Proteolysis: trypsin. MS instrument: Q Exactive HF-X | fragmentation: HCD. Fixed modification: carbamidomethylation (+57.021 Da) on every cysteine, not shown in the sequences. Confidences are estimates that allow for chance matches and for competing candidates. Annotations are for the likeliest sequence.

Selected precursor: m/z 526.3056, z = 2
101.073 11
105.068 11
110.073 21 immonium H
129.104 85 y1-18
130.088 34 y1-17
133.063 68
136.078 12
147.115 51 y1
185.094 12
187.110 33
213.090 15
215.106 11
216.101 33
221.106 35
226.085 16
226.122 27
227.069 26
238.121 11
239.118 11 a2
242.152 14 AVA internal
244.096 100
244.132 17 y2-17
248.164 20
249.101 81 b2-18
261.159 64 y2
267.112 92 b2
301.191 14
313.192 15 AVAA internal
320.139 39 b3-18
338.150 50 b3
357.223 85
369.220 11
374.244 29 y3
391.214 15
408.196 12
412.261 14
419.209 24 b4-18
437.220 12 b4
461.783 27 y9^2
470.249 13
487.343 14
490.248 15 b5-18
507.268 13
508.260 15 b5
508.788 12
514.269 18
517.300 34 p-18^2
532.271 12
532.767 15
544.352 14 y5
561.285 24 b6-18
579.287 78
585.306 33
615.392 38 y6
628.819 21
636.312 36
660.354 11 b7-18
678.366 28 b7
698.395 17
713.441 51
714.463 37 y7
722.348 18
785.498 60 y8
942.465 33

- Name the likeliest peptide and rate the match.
  EHAVAAVINK 99%

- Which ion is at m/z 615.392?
  Peak at m/z 615.392, assigned y6: the last 6 residues (AAVINK), charge 1+.

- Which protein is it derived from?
  Cof-type HAD-IIB family hydrolase (RAK27_11630, A0AAW9KAX8, Carnobacterium maltaromaticum), residues 259 to 268.